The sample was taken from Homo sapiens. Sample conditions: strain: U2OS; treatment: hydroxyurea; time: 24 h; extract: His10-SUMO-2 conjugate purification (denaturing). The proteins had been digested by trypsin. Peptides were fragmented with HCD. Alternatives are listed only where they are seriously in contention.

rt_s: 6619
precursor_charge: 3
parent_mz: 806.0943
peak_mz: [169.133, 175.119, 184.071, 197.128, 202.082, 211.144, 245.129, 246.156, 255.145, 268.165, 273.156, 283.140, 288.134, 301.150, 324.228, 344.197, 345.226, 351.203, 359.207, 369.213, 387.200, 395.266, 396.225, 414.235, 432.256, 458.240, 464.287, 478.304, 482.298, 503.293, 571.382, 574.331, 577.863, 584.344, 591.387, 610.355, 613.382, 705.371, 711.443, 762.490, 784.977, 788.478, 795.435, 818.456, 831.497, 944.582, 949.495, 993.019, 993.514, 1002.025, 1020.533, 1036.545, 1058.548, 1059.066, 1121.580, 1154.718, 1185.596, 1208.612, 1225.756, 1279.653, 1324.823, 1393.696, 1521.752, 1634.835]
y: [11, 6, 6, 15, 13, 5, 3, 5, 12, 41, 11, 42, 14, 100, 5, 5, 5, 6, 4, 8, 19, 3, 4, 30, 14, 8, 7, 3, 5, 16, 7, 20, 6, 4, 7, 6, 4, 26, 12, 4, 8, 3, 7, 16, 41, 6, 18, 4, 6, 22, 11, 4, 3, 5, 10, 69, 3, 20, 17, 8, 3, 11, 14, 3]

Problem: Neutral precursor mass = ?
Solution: 2415.261 Da, from (m/z − 1.00728) × 3.

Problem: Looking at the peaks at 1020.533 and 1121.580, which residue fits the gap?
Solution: Peak-to-peak difference 101.047; matches threonine (T), residue mass 101.048.

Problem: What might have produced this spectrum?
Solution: (carb)-GTVLPVATIQNASTAMLMAASVAR
Conf.: 0.99
Other possibilities: nothing close

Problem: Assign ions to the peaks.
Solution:
int PV-28 169.133
y1 175.119
b2-18 184.071
int PV 197.128
b2 202.082
int LP 211.144
y2 246.156
int PVA 268.165
a3 273.156
b3-18 283.140
b3 301.150
y3 345.226
int PVAT 369.213
b4-18 396.225
b4 414.235
y4 432.256
int PVATI 482.298
y5 503.293
y6 574.331
b6 610.355
y7 705.371
y8 818.456
y9 949.495
y20-18^2+ 993.019
y20-17^2+ 993.514
y20^2+ 1002.025
y10 1020.533
y11 1121.580
y12 1208.612
y13 1279.653
y14 1393.696
y15 1521.752
y16 1634.835